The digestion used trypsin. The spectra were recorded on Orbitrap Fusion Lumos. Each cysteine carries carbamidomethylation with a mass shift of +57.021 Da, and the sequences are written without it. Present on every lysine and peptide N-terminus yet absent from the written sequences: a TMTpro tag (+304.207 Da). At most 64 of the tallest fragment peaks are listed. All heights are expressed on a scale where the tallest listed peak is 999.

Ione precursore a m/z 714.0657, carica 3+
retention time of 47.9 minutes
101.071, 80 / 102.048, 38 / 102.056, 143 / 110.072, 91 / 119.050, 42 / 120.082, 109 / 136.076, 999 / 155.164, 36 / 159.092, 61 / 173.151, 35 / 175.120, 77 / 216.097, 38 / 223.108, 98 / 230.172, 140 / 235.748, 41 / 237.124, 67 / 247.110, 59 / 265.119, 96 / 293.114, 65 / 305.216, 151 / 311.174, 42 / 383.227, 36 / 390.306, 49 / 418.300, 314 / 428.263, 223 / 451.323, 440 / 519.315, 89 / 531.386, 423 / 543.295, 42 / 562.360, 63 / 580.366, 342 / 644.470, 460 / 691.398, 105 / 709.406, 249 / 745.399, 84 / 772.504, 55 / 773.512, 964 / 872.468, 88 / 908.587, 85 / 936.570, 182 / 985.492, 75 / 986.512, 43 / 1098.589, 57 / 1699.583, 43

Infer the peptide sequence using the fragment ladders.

A precursor at m/z 714.0657 with charge 3+ means a neutral mass of 2139.175 Da.

y series, read from the C-terminus, beginning at water plus a proton (19.018):
y1 451.323: +432.305 = K(+304.21)
y2 580.366: +129.043 = E
y3 709.406: +129.040 = E
y4 872.468: +163.062 = Y
Delta mass, final y ion to intact peptide (MH+): 1267.71 = a stretch of undetermined residues

b ions read from the N-terminal end; the starting point is a proton (1.007):
b1 418.300: +417.293 = L/I with the terminal +304.21
b2 531.386: +113.086 = L/I
b3 644.470: +113.084 = L/I
b4 773.512: +129.042 = E
b5 936.570: +163.058 = Y

Between the cleavages of b 936.570 and y 872.468, by the precursor mass: 332.15 = a stretch of undetermined residues

These steps get as far as LLLEY[332.15]YEEK, leaving the gaps open. Any L could be I.

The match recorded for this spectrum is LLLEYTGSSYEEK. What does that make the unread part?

TGSS accounts for the 332.15 gap (calc. 332.133).
Total: 2139.160 Da calculated, 2139.175 Da from the precursor.

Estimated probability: 99%
Assigned peaks:
* 136.076 = imm Y
* 773.512 = b4
* 644.470 = b3
* 451.323 = y1
* 531.386 = b2
* 580.366 = y2
* 418.300 = b1
* 709.406 = y3
* 936.570 = b5
* 305.216 = intact tag
* 102.056 = imm E
* 691.398 = y3-H2O
* 265.119 = internal-YT
* 872.468 = y4
* 908.587 = a5
* 237.124 = internal-YT-CO
* 293.114 = internal-EY
* 562.360 = y2-H2O
* 247.110 = internal-YT-H2O
* 390.306 = a1